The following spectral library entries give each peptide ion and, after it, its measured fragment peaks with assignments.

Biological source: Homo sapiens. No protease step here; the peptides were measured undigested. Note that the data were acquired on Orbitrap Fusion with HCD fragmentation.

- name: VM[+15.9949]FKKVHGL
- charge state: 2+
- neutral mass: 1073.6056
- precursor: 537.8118
|m/z|RelativeIntensity|ion|
|-----|-----|-----|
|84.045|106||
|84.081|544|imm(K-NH3)|
|86.097|236|imm(L/I)|
|91.058|116||
|94.025|68||
|98.746|86||
|110.072|241|imm(H)|
|120.081|164|imm(F)|
|121.450|69||
|129.103|883||
|136.076|86||
|149.045|159||
|150.045|111||
|157.134|74||
|161.178|69||
|166.087|416||
|167.056|364||
|173.477|221||
|173.487|213||
|183.114|82|b(2)-CH4SO|
|190.285|68||
|195.088|82||
|205.048|70||
|207.617|70||
|223.064|159||
|223.090|64||
|239.095|133||
|246.182|162||
|247.112|154|b(2)|
|281.051|96||
|299.064|1000||
|301.062|477||
|326.184|265|y(3)|
|344.978|94||
|346.976|106||
|361.028|119||
|407.675|102||
|411.757|113||
|415.039|79||
|416.039|181||
|417.035|151||
|425.254|74|y(4)|
|443.272|79||
|443.755|94|b(7)²⁺|
|477.610|73||
|488.280|128|y(8)²⁺|
|493.327|79||
|504.112|308||
|505.109|458||
|505.815|392|p-CH4SO²⁺|
|519.238|82||
|520.144|260||
|521.141|298||
|522.464|149||
|528.805|97|p-H2O²⁺|
|553.350|131|y(5)|
|561.172|89||
|570.133|131||
|638.722|107||
|681.442|89|y(6)|
|736.458|81||
|828.512|222|y(7)|
|890.393|157||
Match confidence: near certain

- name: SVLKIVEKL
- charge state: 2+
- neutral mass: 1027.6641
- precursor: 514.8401
|m/z|RelativeIntensity|ion|
|-----|-----|-----|
|84.044|60|imm(E-H2O)|
|84.081|398|imm(K-NH3)|
|86.096|641|imm(L/I)|
|87.055|60||
|101.071|52||
|110.071|40||
|114.091|50|y(1)-H2O|
|120.081|48||
|129.102|1000||
|132.102|124|y(1)|
|136.076|29||
|143.118|75||
|157.134|48||
|159.113|776|a(2)|
|171.113|29||
|173.129|128||
|173.481|72||
|185.165|53|internal VL-CO|
|187.108|307|b(2)|
|187.144|31||
|197.165|36||
|201.124|50||
|213.160|48|internal VL|
|240.135|163|internal EK-H2O|
|242.187|194|y(2)-H2O|
|243.171|40|y(2)-NH3|
|258.145|46|internal EK|
|260.197|146|y(2)|
|270.182|31||
|300.192|45|b(3)|
|335.130|29||
|341.255|43|internal VLK|
|355.270|46|internal LKI|
|365.248|31|y(6)²⁺|
|369.250|35||
|371.229|41|y(3)-H2O|
|389.240|50|y(3)|
|392.644|44||
|401.649|75||
|421.790|94|y(7)²⁺|
|449.186|31||
|454.340|51|internal VLKI|
|458.191|171||
|458.297|95||
|470.297|80|y(4)-H2O|
|486.268|39||
|488.309|80|y(4)|
|492.733|30||
|505.256|29||
|505.754|44||
|505.834|31|p-H2O²⁺|
|506.330|33|p-NH3²⁺|
|523.360|38|b(5)-H2O|
|541.371|115|b(5)|
|583.382|85|y(5)-H2O|
|598.393|52||
|601.393|113|y(5)|
|640.439|74|b(6)|
|711.476|148|y(6)-H2O|
|729.487|152|y(6)|
|769.482|93|b(7)|
|828.342|35||
|842.365|74||
|842.570|171|y(7)|
Match confidence: near certain

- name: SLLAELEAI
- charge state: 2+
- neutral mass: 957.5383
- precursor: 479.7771
|m/z|RelativeIntensity|ion|
|-----|-----|-----|
|84.044|54|imm(E-H2O)|
|86.096|1000|imm(L/I)|
|87.055|28||
|102.055|125|imm(E)|
|130.050|20||
|132.102|658|y(1)|
|157.134|109||
|173.092|25|internal AE-CO|
|173.129|423|a(2)|
|173.479|27||
|185.129|100|y(2)-H2O|
|197.129|32||
|201.087|122|internal AE|
|201.124|274|b(2)|
|203.091|40||
|203.139|359|y(2)|
|215.139|50|internal EL-CO|
|225.124|32|internal EL-H2O|
|243.134|101|internal EL|
|254.150|30||
|269.150|22||
|269.186|27||
|296.197|38|b(3)-H2O|
|312.156|32||
|314.172|177|y(3)-H2O|
|314.208|129|b(3)|
|317.123|83||
|330.166|22||
|331.139|88||
|332.182|44|y(3)|
|354.166|21|internal ELE-H2O|
|367.234|37|b(4)-H2O|
|372.177|22|internal ELE|
|378.711|21||
|382.234|21||
|383.193|53||
|385.245|78|b(4)|
|401.203|24||
|414.230|74||
|425.241|19||
|427.256|41|y(4)-H2O|
|443.214|47|internal AELE|
|443.251|21||
|445.266|54|y(4)|
|469.268|22||
|486.293|32|a(5)|
|496.277|92|b(5)-H2O|
|514.250|26||
|514.288|124|b(5)|
|556.298|32|y(5)-H2O|
|574.310|22|y(5)|
|609.362|47|b(6)-H2O|
|625.321|23||
|627.329|28||
|627.372|70|b(6)|
|643.332|30||
|645.347|24|y(6)|
|696.357|18||
|714.367|31||
|738.404|83|b(7)-H2O|
|756.414|207|b(7)|
|799.455|20|a(8)|
|809.441|89|b(8)-H2O|
|827.451|260|b(8)|
Match confidence: near certain

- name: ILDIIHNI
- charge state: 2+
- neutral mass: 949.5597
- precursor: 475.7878
|m/z|RelativeIntensity|ion|
|-----|-----|-----|
|84.081|246||
|86.096|1000|imm(L/I)|
|90.055|21||
|110.071|209|imm(H)|
|115.087|17||
|120.081|34||
|129.102|208||
|132.102|21|y(1)|
|136.075|25||
|141.102|23||
|166.061|17||
|169.097|26||
|173.479|32||
|199.181|364|a(2)|
|201.123|39||
|203.139|57||
|226.155|29||
|227.175|237|b(2)|
|229.118|45|y(2)-NH3|
|240.135|18|y(4)-NH3²⁺|
|246.145|22|y(2)|
|251.150|39|internal IH|
|252.109|52|internal HN|
|253.093|21||
|270.120|18||
|294.156|26||
|342.202|61|b(3)|
|361.259|19||
|365.193|17|y(3)-H2O|
|366.177|27|y(3)-NH3|
|383.204|138|y(3)|
|417.800|24||
|431.798|66||
|437.610|17||
|455.287|20|b(4)|
|459.283|17||
|473.333|19||
|479.262|60|y(4)-NH3|
|479.684|20||
|490.628|22||
|491.735|19||
|496.288|58|y(4)|
|500.585|18||
|501.031|17||
|520.121|18||
|537.350|25||
|592.344|24|y(5)-NH3|
|593.304|32||
|594.292|19||
|608.425|25||
|609.372|37|y(5)|
|622.441|30||
|636.419|42||
|650.434|36||
|668.446|19||
|707.373|27|y(6)-NH3|
|721.508|59||
|724.398|442|y(6)|
|725.467|292||
|749.503|200||
|834.594|18||
|837.483|107|y(7)|
|838.551|44||
|862.587|55||
Match confidence: near certain